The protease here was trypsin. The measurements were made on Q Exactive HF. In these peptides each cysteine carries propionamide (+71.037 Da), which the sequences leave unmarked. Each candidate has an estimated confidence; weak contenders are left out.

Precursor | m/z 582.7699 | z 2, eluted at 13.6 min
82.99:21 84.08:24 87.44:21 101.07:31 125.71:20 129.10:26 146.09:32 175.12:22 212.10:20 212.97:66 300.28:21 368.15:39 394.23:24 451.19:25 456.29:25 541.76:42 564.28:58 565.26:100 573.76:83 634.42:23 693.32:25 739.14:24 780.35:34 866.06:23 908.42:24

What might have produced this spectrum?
{"QQQSELM(+15.99)ER": 0.99}

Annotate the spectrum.
101.07 = a(1); 175.12 = y(1); 368.15 = b(3)-NH3; 451.19 = y(3); 564.28 = y(4); 573.76 = precursor-H2O²⁺; 693.32 = y(5); 780.35 = y(6); 908.42 = y(7)

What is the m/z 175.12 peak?
The m/z 175.12 peak is y(1), meaning the last residue (R), charge 1+.

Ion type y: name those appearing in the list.
y1, y3, y4, y5, y6 and y7.

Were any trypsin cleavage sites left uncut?
No site was missed.